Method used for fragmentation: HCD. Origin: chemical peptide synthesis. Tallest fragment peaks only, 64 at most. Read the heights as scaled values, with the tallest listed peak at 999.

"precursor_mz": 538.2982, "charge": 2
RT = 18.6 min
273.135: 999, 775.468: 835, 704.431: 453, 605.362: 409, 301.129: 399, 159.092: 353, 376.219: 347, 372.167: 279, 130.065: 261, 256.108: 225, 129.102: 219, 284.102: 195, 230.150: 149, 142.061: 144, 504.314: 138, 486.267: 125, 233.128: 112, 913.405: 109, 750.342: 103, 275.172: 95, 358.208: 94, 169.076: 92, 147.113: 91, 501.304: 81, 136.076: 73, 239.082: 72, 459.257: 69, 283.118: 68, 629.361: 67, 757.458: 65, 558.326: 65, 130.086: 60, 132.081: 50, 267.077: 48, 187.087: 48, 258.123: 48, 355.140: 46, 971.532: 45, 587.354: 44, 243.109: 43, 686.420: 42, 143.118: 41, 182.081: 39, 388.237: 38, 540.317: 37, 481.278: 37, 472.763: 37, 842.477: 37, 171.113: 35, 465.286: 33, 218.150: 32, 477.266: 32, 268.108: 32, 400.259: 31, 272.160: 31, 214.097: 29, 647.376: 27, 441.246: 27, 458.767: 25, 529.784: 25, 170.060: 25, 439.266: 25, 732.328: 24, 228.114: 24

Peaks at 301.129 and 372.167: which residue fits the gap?
It works out to 71.038, which fits alanine (A) (residue mass 71.037).

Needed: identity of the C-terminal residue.
Lysine (K).

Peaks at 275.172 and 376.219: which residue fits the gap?
Observed difference: 101.047. Matching residue: threonine (T). Residue mass: 101.048.

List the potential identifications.
NWAVTKTGAK (prob. 99%)

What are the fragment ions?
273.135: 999 a2, 775.468: 835 y8, 704.431: 453 y7, 605.362: 409 y6, 301.129: 399 b2, 159.092: 353 immonium W, 376.219: 347 y4, 372.167: 279 b3, 130.065: 261 ?, 256.108: 225 ?, 129.102: 219 y1-H2O, 284.102: 195 b2-NH3, 230.150: 149 int. TK, 142.061: 144 ?, 504.314: 138 y5, 486.267: 125 ?, 233.128: 112 ?, 913.405: 109 ?, 750.342: 103 ?, 275.172: 95 y3, 358.208: 94 y4-H2O, 169.076: 92 ?, 147.113: 91 y1, 501.304: 81 ?, 136.076: 73 ?, 239.082: 72 ?, 459.257: 69 ?, 283.118: 68 b2-H2O, 629.361: 67 ?, 757.458: 65 y8-H2O, 558.326: 65 ?, 130.086: 60 y1-NH3, 132.081: 50 ?, 267.077: 48 ?, 187.087: 48 ?, 258.123: 48 int. WA, 355.140: 46 b3-NH3, 971.532: 45 ?, 587.354: 44 y6-H2O, 243.109: 43 ?, 686.420: 42 y7-H2O, 143.118: 41 int. AV-CO, 182.081: 39 ?, 388.237: 38 y8++, 540.317: 37 ?, 481.278: 37 y9++, 472.763: 37 y9-NH3++, 842.477: 37 ?, 171.113: 35 int. AV, 465.286: 33 ?, 218.150: 32 y2, 477.266: 32 ?, 268.108: 32 ?, 400.259: 31 int. AVTK, 272.160: 31 int. AVT, 214.097: 29 ?, 647.376: 27 ?, 441.246: 27 ?, 458.767: 25 ?, 529.784: 25 parent-NH3++, 170.060: 25 ?, 439.266: 25 ?, 732.328: 24 ?, 228.114: 24 ?

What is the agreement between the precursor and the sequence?
Theory gives m/z 538.2984; the error is then -0.3 ppm.